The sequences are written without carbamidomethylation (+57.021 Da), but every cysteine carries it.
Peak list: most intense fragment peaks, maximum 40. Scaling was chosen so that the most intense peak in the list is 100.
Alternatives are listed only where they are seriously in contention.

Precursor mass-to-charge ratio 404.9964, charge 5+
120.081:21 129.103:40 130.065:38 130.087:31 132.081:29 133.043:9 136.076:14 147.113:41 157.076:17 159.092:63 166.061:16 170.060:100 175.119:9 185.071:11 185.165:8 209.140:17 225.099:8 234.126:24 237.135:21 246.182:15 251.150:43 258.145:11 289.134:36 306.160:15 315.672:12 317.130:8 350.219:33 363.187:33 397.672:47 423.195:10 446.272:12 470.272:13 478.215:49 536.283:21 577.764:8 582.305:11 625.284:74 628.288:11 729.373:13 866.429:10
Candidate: VIHVEGMTCQHCVSHVK [99%]
Formula: C84H137N27O25S3 | Calculated monoisotopic mass: 2019.9441 Da | Error: +0.7 ppm | Share of listed intensity explained: 23%
Peaks accounted for:
y1-H2O 129.103
y1-NH3 130.087
C(cam) immonium 133.043
y1 147.113
a2 185.165
y2 246.182
b3 350.219
y4 470.272
y9(2+) 577.764
y10(2+) 628.288
y6 729.373
y7 866.429

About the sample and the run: Sample conditions: organism: Clostridium kluyveri-dominated enrichment culture; material: cell pellet; medium: mineral medium. The proteins had been digested by trypsin. Fragment spectra were generated by HCD and measured on Q Exactive.